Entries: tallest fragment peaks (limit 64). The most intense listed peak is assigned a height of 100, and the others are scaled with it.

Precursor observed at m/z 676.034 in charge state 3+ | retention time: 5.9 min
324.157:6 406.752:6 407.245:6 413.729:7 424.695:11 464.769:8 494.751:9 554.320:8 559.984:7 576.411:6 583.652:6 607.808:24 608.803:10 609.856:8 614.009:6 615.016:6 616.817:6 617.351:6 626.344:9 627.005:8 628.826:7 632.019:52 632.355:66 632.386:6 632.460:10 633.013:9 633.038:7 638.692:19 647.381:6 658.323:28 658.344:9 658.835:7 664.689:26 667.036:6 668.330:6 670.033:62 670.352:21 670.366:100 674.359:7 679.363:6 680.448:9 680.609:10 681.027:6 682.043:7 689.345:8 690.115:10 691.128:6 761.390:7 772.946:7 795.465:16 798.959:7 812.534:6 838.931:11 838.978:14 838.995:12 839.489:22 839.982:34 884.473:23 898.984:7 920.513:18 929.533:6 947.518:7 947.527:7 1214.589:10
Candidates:
1) WYSSKRKYDTPKPKKN - 90%
Elemental formula: C93H144N26O25
Calculated monoisotopic mass: 2025.0796 Da
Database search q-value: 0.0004
Protein match: Translocon-associated protein subunit beta (Ssr2, Q9CPW5)
Residues: 168-183
Species: Mus musculus
Neutral mass: 2025.080 Da
Peak annotations: 406.752 = y_7++, 609.856 = y_10++, 795.465 = y_13++, 838.978 = y_14++, 920.513 = y_15++, 614.009 = y_15+++, 1214.589 = b_9, 607.808 = b_9++, 658.323 = b_10++, 947.518 = b_15++, 670.033 = precursor-H2O+++, 670.352 = precursor-NH3+++, 670.366 = precursor-H2O+++ isotope

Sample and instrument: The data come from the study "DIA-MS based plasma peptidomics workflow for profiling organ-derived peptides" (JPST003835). Sample species: Mus musculus. Sample conditions: material: liver; extract: endogenous peptide extract. Peptides analyzed as is, no protease digest. Which instrument? timsTOF HT.